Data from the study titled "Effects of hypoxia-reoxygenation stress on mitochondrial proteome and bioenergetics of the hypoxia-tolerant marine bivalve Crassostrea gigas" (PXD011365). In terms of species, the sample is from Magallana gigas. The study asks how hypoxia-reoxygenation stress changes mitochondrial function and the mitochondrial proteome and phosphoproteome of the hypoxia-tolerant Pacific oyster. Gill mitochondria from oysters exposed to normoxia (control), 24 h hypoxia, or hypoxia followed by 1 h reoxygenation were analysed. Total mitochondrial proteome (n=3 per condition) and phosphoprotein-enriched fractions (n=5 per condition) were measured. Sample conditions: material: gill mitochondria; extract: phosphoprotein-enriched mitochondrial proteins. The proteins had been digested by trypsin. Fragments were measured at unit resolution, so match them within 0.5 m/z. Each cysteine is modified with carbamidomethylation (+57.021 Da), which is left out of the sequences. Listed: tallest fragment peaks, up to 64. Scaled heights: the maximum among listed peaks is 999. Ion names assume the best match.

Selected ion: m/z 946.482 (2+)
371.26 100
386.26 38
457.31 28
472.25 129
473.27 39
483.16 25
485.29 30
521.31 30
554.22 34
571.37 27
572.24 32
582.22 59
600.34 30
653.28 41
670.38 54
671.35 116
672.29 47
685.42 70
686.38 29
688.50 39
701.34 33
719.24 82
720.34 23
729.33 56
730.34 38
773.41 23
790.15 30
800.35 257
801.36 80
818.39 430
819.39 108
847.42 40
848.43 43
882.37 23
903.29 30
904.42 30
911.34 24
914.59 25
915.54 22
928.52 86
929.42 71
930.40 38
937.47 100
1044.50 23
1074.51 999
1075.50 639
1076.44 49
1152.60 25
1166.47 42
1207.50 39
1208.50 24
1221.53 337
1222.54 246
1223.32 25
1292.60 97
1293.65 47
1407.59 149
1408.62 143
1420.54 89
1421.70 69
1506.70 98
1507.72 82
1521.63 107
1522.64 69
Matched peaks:
371.26,y3 +PVR
472.25,y4 +T
571.37,y5 +V
685.42,y6 +N
848.43,y7 +Y
1074.51,y9 +PE
1221.53,y10 +F
1292.60,y11 +A
1407.59,y12 +D
1506.70,y13 +V
882.37,y16++ +SAV
386.26,b5
485.29,b6 +V
600.34,b7 +D
671.35,b8 +A
818.39,b9 +F
1044.50,b11 +PE
1207.50,b12 +Y
1420.54,b14 +NV
1521.63,b15 +T
554.22,y5-NH3
582.22,b7-H2O
653.28,b8-H2O
800.35,b9-H2O
457.31,a6
572.24,a7
937.47,p-H2O++
473.27,y4 isotope
672.29,b8 isotope
686.38,y6 isotope
801.36,b9-H2O isotope
819.39,b9 isotope
1075.50,y9 isotope
1208.50,b12 isotope
1222.54,y10 isotope
1408.62,y12 isotope
1421.70,b14 isotope
1507.72,y13 isotope
1522.64,b15 isotope
Best match: GASAVVDAFPEYNVTPVR
Certainty: 99%
Lower-ranked matches: nothing close
Mods: none; Share of listed intensity explained: 84%; Stretches of unproven order: G1-A2, S3-V5, P10-E11, P16-R18